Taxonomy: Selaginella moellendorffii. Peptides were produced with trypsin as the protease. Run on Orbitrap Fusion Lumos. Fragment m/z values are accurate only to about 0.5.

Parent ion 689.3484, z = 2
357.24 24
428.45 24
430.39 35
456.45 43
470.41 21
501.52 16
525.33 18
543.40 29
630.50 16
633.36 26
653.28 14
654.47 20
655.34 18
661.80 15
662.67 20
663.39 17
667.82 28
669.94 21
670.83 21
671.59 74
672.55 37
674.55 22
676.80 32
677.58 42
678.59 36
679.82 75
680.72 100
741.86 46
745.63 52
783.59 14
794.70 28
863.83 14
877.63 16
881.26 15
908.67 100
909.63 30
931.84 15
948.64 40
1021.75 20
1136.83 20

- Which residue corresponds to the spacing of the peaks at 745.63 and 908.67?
  The observed gap, 163.04, agrees with the residue mass of tyrosine (Y), 163.06.

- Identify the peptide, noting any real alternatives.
  AGLDLYDEAPSVK
Confidence: 99%

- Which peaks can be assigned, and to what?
  908.67 is y(8); 680.72 is p-H2O++; 745.63 is y(7); 948.64 is b(9); 430.39 is y(4); 909.63 is y(8) iso1; 633.36 is b(6); 357.24 is b(4); 470.41 is b(5); 1136.83 is y(10); 1021.75 is y(9); 501.52 is y(5); 630.50 is y(6); 877.63 is b(8)

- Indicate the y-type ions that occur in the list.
  y4, y5, y6, y7, y8, y9 and y10.